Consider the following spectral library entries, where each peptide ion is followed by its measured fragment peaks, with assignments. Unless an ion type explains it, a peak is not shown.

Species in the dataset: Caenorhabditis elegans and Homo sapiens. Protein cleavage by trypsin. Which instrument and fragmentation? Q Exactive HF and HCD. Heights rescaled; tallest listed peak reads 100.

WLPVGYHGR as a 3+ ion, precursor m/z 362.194
#1 86.097 100 <Imm-L/I>
#2 589.285 79 <y5>
#3 159.092 46 <Imm-W>
#4 272.176 45 <a2>
#5 136.076 40 <Imm-Y>
#6 688.354 35 <y6>
#7 175.119 32 <y1>
#8 110.072 29 <Imm-H>
#9 393.206 16 <y7^2>
#10 232.141 15 <y2>
#11 369.200 15 <y3>
#12 295.146 14 <y5^2>
#13 344.680 12 <y6^2>
#14 185.104 12 <y3^2>
Est. probability: 99%

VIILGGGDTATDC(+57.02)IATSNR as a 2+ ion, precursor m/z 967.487
#1 213.160 100 <b2>
#2 1495.646 63 <y15>
#3 185.165 39 <a2>
#4 326.243 39 <b3>
#5 1608.729 23 <y16>
#6 821.393 22 <y7>
#7 548.279 20 <y5>
#8 1438.619 19 <y14>
#9 1037.467 18 <y9>
#10 1209.556 18 <y11>
#11 477.242 16 <y4>
#12 1108.506 14 <y10>
#13 199.181 14 <internal II-CO>
#14 227.176 12 <internal II>
#15 376.194 11 <y3>
#16 1381.601 11 <y13>
#17 175.119 10 <y1>
#18 936.418 10 <y8>
#19 1324.590 7 <y12>
#20 661.361 5 <y6>
#21 289.161 4 <y2>
#22 228.134 4 <internal LGG>
Est. probability: 99%